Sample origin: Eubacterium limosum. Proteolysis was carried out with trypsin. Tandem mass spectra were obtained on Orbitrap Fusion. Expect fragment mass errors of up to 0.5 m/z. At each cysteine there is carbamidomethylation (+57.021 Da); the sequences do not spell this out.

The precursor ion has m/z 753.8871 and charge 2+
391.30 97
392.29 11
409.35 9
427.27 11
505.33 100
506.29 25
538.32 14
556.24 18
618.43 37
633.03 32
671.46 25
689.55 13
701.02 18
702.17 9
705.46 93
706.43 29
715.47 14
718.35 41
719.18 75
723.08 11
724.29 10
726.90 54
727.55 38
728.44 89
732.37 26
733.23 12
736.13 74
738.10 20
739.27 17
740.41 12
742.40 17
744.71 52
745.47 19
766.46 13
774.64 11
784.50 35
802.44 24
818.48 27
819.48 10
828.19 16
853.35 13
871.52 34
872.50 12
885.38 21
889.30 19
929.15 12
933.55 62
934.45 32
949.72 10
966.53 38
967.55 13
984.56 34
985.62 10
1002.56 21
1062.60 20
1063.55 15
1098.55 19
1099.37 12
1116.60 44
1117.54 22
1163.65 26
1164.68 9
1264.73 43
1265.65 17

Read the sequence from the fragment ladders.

Precursor (2+) at m/z 753.8871: neutral mass 1505.760 Da.

Stepping through the y ions from the C-terminus, beginning from water plus a proton (19.018):
y 391.30: +372.28 = perhaps W + W
y 505.33: +114.03 = N
y 618.43: +113.10 = L/I
y 705.46: +87.03 = S
y 818.48: +113.02 = L/I
y 933.55: +115.07 = D
y 1062.60: +129.05 = E
y 1163.65: +101.05 = T
y 1264.73: +101.08 = T
Last y -> MH+ (whole peptide): 242.04 = tentatively E + L/I, or K/Q + N, order unknown

Take a proton (1.007) as the start and read the b series from the N-terminus:
b 802.44: +801.43 = an unresolved gap
b 1002.56: +200.12 = tentatively A + E, or L/I + S, or T + V, order unknown
b 1116.60: +114.04 = N
From: last b ion; to: whole peptide (MH+ - H2O); difference: 372.16 = perhaps W + W

What the steps support is [242.04 Da]TTEDLSLN[372.28 Da]; they leave the rest open. Any L could be I.

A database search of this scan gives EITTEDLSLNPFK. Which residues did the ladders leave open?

- EI: calculated 242.127, observed 242.04
- PFK: calculated 372.216, observed 372.28
The peptide's calculated mass is 1505.761 Da.

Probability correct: 0.99
Assigned peaks: 391.30 is y3; 392.29 is y3 isotope; 427.27 is b4-H2O; 505.33 is y4; 506.29 is y4 isotope; 556.24 is b5-H2O; 618.43 is y5; 633.03 is y11++; 705.46 is y6; 706.43 is y6 isotope; 744.71 is parent-H2O++; 802.44 is b7; 818.48 is y7; 819.48 is y7 isotope; 933.55 is y8; 934.45 is y8 isotope; 984.56 is b9-H2O; 985.62 is b9-H2O isotope; 1002.56 is b9; 1062.60 is y9; 1063.55 is y9 isotope; 1098.55 is b10-H2O; 1099.37 is b10-H2O isotope; 1116.60 is b10; 1117.54 is b10 isotope; 1163.65 is y10; 1164.68 is y10 isotope; 1264.73 is y11; 1265.65 is y11 isotope